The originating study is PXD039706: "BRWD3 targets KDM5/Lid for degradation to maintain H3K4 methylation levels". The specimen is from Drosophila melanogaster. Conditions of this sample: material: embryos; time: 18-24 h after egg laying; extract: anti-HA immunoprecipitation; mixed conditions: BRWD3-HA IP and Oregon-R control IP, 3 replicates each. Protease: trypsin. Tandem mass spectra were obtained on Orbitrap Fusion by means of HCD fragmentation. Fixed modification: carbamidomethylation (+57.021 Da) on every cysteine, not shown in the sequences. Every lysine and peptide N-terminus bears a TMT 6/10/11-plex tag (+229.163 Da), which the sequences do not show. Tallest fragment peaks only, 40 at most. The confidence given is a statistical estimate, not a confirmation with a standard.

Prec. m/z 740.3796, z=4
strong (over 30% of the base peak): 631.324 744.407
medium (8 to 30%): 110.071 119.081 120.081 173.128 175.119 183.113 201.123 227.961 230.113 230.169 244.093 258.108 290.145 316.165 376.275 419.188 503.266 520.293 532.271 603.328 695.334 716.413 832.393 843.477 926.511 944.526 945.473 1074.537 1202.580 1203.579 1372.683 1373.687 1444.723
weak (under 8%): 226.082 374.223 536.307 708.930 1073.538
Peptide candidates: {"SGEQIVTVTQNEAGLEQIHYLEDR": 0.99}
Chemical formula: C124[13C]4H205N34[15N]O45; Calculated mass: 2957.4933 Da; Error: -1.4 ppm; Share of listed intensity explained: 85%; Bonds covered: 16 of 23; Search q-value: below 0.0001; Order not fixed by the main ion series: S1-G2, V8-A13, G14-L15
Labelled peaks:
- 175.119: y_1
- 290.145: y_2
- 419.188: y_3
- 532.271: y_4
- 695.334: y_5
- 832.393: y_6
- 945.473: y_7
- 1073.538: y_8
- 1202.580: y_9
- 1372.683: y_11
- 374.223: b_2
- 503.266: b_3
- 631.324: b_4
- 744.407: b_5
- 843.477: b_6
- 944.526: b_7
- 926.511: b_7-H2O
- 603.328: a_4
- 716.413: a_5
- 173.128: internal-VT-CO
- 183.113: internal-VT-H2O
- 201.123: internal-VT
- 226.082: internal-NE-H2O
- 230.113: internal-TQ
- 244.093: internal-NE
- 258.108: internal-EQ
- 110.071: imm(H)
- 230.169: tag ion
- 1074.537: y_8 iso1
- 1203.579: y_9 iso1
- 1373.687: y_11 iso1